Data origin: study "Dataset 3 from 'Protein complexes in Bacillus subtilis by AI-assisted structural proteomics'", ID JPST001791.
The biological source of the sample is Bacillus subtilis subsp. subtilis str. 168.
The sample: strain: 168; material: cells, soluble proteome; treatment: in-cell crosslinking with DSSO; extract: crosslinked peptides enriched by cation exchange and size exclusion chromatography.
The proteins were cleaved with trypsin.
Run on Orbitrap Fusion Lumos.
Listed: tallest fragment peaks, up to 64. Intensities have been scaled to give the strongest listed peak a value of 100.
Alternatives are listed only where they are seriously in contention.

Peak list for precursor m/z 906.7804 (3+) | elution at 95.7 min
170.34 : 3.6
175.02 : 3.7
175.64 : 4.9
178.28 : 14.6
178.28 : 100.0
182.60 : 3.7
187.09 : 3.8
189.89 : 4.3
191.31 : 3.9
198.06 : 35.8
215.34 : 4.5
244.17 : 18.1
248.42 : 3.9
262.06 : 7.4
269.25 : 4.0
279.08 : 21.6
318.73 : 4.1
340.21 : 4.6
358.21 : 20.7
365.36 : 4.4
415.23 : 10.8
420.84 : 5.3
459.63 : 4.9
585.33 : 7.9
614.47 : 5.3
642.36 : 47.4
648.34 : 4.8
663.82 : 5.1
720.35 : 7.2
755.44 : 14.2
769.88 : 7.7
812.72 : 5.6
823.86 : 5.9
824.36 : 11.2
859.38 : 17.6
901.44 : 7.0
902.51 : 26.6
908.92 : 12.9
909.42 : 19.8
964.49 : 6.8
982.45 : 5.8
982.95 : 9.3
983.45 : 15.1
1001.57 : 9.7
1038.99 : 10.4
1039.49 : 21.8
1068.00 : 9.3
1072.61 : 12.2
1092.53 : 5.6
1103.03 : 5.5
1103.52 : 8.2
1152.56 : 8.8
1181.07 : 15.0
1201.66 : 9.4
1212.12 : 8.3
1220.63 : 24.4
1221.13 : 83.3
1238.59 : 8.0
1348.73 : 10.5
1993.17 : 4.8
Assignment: MM(ox)PEDGIHTLTQFEAVFLGAVGNPK
ID confidence: 0.65
Also possible: M(ox)MPEDGIHTLTQFEAVFLGAVGNPK (0.35)
From protein: Probable tartrate dehydrogenase/decarboxylase (ycsA, P42958)
Residues: 58-82
Protein's organism: Bacillus subtilis
Interpreted peaks (best match): 642.36 y7, 902.51 y9, 1220.63 y23++, 1039.49 b18++ isotope, 279.08 b2, 358.21 y3, 909.42 b16++ isotope, 244.17 y2, 859.38 b15++, 983.45 b17++ 2nd isotope, 1181.07 b22++, 755.44 y8, 908.92 b16++, 1072.61 y11, 824.36 b14++ isotope, 415.23 y4, 1348.73 y13, 1038.99 b18++, 1001.57 y10, 1201.66 y12, 982.95 b17++ isotope, 1152.56 b21++, 1212.12 y23-NH3++, 1103.52 b20++ isotope, 585.33 y6, 823.86 b14++, 982.45 b17++, 1103.03 b20++